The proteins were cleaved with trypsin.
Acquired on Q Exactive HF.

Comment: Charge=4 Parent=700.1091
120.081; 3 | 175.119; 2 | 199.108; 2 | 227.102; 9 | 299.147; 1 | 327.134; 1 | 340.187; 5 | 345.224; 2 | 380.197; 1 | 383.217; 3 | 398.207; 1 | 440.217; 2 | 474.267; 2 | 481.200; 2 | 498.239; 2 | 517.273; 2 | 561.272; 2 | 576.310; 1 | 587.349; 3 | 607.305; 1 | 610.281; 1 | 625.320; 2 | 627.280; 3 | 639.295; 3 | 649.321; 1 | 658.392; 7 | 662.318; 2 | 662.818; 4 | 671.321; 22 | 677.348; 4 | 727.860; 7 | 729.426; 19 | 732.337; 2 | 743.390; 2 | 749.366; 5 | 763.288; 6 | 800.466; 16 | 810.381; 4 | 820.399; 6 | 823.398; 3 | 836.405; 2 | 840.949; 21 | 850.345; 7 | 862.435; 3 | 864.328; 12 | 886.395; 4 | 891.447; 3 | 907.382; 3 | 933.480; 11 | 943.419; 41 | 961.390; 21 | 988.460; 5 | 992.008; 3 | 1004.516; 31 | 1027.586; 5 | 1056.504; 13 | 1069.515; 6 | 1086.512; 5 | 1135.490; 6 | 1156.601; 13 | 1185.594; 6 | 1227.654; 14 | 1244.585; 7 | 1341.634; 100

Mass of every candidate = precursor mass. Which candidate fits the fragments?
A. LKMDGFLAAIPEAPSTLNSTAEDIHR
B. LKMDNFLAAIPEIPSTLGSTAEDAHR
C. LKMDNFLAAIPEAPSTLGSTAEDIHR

Chosen: B (LKMDNFLAAIPEIPSTLGSTAEDAHR).

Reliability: 0.99
Marked peaks: imm(F) (120.081); y1 (175.119); internal PE-CO (199.108); internal PE (227.102); internal IPE (340.187); y3 (383.217); y4 (498.239); internal PEIPST (625.320); y5 (627.280); y13-H2O(2+) (662.318); y13-NH3(2+) (662.818); y13(2+) (671.321); y14(2+) (727.860); b6-NH3 (732.337); b6 (749.366); b7 (862.435); y8 (886.395); b8 (933.480); y9 (943.419); b9 (1004.516); y10 (1056.504); y12 (1244.585); y13 (1341.634)